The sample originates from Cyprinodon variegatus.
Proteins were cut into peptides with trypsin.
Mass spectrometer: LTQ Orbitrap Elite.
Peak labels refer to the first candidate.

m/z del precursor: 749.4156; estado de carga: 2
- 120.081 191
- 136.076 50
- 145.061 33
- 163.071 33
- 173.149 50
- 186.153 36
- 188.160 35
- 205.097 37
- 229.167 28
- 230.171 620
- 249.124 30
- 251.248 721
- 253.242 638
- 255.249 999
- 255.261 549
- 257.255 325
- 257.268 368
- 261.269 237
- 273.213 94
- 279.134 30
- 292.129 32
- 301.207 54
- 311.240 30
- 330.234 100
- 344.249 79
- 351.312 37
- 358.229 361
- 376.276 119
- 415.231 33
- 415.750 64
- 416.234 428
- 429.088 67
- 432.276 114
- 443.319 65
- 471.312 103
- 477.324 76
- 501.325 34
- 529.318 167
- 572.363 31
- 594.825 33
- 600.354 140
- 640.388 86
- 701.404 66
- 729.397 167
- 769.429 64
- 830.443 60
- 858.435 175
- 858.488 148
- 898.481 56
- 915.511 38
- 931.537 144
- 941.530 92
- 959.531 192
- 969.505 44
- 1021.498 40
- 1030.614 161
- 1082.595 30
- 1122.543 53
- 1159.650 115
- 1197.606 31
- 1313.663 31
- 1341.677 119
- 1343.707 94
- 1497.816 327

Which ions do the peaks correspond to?
376.276 is y1, 477.324 is y2, 640.388 is y3, 769.429 is y4, 898.481 is y5, 969.505 is y6, 1082.595 is y7, 1197.606 is y8, 301.207 is b1, 416.234 is b2, 529.318 is b3, 600.354 is b4, 729.397 is b5, 858.435 is b6, 1021.498 is b7, 1122.543 is b8, 273.213 is a1, 501.325 is a3, 572.363 is a4, 701.404 is a5, 830.443 is a6, 1497.816 is parent, 136.076 is immonium Y, 230.171 is cleaved tag

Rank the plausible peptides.
[TMT6plex]-ADLAEEYTK[TMT6plex]
Probability: 99%